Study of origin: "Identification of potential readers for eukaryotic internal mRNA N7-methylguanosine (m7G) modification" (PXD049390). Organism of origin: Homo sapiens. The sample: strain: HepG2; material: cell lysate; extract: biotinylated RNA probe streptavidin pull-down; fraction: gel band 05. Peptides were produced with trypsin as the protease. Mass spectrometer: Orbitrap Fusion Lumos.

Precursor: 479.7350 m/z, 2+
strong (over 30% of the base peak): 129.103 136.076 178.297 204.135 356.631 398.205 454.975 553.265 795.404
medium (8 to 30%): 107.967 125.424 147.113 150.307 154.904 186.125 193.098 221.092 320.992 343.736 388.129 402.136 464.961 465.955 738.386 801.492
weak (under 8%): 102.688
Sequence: YGGKGYEGK - near certain
Modified residues: none
Intensity explained: 54%
Cleavages seen: 5 of 8
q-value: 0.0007
Source protein: Cell growth-regulating nucleolar protein (LYAR, Q9NX58)
Stretches of unproven order: G3-K4, G5-E7
Peak identities: y1-H2O (129.103); Y immonium (136.076); y1 (147.113); y2-H2O (186.125); a2 (193.098); y2 (204.135); b2 (221.092); y8++ (398.205); y5 (553.265); y7 (738.386); y8 (795.404)